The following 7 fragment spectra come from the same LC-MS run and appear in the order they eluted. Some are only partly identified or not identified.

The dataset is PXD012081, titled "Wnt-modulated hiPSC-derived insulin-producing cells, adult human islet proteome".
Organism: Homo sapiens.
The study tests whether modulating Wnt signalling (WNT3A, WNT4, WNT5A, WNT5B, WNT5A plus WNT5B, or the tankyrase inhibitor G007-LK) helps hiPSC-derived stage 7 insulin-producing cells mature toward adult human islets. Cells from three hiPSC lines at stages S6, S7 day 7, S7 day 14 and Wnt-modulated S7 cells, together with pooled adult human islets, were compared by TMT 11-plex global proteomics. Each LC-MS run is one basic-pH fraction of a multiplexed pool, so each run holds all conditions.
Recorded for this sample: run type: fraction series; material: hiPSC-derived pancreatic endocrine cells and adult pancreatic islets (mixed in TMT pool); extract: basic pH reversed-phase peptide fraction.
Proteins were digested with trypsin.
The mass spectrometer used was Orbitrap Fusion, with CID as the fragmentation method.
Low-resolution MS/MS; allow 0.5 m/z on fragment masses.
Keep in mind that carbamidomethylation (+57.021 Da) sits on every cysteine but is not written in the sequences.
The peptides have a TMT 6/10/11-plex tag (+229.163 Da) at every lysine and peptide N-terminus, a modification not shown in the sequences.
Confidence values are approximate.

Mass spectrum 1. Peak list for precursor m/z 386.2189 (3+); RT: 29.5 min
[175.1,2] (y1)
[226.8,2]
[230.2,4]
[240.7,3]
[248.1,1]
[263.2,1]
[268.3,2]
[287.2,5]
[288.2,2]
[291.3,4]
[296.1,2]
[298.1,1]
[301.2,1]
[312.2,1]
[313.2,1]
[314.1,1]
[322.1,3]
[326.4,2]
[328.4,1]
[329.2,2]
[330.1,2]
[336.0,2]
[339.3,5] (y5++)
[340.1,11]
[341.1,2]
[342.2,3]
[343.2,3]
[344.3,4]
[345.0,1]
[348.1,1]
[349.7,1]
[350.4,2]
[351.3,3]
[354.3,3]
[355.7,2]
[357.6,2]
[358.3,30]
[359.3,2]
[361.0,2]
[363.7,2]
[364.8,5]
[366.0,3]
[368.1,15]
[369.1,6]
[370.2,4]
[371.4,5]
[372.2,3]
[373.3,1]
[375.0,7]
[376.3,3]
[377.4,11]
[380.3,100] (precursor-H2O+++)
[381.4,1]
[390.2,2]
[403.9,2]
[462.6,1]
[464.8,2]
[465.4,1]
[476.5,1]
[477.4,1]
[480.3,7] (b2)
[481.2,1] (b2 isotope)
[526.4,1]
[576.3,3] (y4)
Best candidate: LHTWQSR, 0.85

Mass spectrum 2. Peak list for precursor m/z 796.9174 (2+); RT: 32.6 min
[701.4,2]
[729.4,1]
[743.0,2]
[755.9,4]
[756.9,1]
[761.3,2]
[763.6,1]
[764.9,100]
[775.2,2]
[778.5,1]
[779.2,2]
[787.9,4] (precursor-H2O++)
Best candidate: TLQEQSGAM[Oxidation]NIR, 0.60

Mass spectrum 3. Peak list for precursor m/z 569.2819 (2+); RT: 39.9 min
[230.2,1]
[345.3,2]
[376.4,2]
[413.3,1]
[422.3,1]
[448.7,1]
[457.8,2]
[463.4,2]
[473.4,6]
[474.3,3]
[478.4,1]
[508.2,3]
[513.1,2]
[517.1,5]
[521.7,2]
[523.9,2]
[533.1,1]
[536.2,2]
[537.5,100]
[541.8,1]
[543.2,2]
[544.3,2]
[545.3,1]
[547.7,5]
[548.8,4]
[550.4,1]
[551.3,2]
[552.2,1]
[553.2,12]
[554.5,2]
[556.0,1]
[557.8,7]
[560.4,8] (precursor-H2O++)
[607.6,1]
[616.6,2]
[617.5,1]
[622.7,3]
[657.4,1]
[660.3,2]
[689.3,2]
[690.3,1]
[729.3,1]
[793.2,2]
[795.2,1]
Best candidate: DWEM[Oxidation]VGR, 0.90

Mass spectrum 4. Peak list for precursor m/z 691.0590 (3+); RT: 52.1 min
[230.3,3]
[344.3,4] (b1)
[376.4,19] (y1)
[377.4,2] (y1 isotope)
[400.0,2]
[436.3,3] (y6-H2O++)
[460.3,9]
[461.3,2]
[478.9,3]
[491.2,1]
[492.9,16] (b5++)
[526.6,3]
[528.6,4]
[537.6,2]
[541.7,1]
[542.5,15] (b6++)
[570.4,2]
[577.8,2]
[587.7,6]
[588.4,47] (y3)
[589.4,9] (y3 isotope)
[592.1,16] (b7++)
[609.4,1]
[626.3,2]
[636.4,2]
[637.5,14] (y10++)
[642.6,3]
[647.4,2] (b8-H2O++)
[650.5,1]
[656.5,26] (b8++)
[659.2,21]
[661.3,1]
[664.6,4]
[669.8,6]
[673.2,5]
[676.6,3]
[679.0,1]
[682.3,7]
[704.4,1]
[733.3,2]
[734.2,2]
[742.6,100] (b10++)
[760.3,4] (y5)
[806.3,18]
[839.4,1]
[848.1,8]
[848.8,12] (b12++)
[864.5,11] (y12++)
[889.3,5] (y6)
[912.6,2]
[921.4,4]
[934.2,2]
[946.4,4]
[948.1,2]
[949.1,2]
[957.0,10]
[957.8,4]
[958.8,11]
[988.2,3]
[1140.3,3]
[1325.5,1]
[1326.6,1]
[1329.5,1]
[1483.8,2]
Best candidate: NPKGEVVEGDPDK, 0.99

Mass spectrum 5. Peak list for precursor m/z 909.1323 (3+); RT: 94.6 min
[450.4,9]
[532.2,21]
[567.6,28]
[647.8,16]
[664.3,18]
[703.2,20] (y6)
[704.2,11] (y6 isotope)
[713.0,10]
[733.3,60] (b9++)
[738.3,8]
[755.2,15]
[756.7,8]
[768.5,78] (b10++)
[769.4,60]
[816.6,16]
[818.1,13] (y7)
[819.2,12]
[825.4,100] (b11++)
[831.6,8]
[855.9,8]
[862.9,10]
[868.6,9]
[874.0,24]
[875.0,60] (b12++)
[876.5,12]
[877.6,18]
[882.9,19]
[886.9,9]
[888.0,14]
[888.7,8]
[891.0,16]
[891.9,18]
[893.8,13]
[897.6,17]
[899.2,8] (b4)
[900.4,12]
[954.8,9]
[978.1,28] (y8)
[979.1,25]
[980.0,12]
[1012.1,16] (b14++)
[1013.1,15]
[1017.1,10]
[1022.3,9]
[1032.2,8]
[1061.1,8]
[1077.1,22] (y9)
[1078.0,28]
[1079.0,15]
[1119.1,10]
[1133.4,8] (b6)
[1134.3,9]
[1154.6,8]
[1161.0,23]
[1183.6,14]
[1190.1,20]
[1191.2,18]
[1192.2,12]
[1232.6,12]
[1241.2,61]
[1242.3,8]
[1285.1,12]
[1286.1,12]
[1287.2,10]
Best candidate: KALQYACGNALVCDNVEDAR, 0.99

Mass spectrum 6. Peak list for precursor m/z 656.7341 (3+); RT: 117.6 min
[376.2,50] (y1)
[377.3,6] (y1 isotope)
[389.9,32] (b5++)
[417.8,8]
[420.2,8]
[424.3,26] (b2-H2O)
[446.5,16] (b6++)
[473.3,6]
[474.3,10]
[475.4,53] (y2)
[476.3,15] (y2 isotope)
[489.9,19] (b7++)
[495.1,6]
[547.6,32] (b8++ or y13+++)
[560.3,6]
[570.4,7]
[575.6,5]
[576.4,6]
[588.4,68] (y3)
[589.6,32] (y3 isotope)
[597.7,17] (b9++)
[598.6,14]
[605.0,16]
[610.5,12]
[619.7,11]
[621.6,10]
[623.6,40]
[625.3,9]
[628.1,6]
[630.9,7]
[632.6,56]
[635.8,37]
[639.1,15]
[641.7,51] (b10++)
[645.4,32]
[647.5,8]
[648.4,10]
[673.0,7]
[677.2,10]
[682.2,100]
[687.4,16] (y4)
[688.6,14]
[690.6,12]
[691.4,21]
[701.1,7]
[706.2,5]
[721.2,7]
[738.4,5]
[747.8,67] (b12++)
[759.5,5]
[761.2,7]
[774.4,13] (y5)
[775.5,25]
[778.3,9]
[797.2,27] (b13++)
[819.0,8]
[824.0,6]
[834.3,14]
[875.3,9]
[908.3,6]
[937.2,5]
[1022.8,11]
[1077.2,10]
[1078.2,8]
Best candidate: VLQAHISDTSVIVK, 0.99

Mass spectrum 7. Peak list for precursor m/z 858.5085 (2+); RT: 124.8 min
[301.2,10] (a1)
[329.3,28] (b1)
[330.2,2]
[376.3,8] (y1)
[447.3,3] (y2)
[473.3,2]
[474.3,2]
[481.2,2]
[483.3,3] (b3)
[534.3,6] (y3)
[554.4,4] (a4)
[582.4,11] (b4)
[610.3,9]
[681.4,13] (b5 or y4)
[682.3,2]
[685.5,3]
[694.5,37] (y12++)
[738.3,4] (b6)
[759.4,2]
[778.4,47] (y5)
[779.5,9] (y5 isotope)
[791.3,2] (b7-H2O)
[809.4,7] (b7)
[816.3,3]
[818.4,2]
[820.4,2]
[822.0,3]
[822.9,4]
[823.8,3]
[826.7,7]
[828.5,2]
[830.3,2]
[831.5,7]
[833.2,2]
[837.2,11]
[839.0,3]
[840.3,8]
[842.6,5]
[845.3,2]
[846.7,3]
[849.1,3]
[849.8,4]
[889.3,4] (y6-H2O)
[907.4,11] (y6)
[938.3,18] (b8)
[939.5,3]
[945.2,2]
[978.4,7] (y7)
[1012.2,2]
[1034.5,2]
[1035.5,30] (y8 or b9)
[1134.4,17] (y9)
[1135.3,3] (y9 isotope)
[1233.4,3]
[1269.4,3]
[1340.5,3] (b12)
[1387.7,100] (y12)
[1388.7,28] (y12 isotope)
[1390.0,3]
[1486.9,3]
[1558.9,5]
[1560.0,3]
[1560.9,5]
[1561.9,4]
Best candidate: VPGVVGAEPFSAK, 0.99